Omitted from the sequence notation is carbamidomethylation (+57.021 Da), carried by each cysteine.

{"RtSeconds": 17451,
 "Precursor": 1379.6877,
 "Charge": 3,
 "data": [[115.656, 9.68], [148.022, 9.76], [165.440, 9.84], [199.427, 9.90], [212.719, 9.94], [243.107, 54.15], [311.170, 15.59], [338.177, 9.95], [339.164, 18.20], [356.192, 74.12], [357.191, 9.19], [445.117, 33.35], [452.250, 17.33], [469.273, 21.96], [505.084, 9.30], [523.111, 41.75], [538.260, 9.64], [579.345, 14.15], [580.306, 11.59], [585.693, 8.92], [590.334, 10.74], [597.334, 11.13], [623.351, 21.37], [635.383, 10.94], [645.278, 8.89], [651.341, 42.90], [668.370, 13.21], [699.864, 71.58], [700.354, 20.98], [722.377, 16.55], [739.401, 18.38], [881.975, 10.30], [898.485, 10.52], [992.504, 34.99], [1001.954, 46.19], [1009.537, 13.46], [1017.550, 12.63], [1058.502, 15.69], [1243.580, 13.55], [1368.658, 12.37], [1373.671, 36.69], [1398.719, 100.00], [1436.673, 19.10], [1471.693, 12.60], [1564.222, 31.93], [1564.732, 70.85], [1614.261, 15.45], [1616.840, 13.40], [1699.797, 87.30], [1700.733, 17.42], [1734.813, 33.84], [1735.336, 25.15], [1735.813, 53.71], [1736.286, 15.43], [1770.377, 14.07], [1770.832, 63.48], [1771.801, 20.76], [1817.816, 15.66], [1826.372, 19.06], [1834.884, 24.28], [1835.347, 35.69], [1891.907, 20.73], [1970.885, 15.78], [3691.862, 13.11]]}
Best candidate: QNLLQAAGNVGQASGELLQQ[Deamidated]IGESDTDPHFQDALMQLAK (prob. 50%); or QNLLQAAGNVGQASGELLQ[Deamidated]QIGESDTDPHFQDALMQLAK (prob. 35%); or none of these (prob. 15%)
The site of the modification is ambiguous.
From protein: Talin-1 (TLN1, Q9Y490)
Matched peaks for the first candidate:
590.334 y5
1017.550 y9
651.341 y11^2
1398.719 y12
699.864 y12^2
1001.954 y18^2
1058.502 y19^2
1243.580 y22^2
1436.673 y26^2
1564.732 y29^2
1614.261 y30^2
1699.797 y32^2
1735.336 y33^2
1770.832 y34^2
1834.884 y35^2
243.107 b2
356.192 b3
469.273 b4
597.334 b5
668.370 b6
739.401 b7
1009.537 b10
1826.372 y35-17^2
338.177 b3-18
339.164 b3-17
452.250 b4-17
580.306 b5-17
722.377 b7-17
992.504 b10-17
1373.671 p-18^3

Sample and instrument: Organism(s): Homo sapiens. Method development study of an online two-dimensional reverse phase/reverse phase LC-MS/MS platform with a non-contiguous fractionating and concatenating (NCFC) device, compared with conventional contiguous 2D-RP/RPLC. A 20 ug human peptide digest was separated into 10 online fractions, run in triplicate with concatenation and once without. Conditions of this sample: fraction: 02. Proteins were cut into peptides with trypsin. Fragmented by HCD.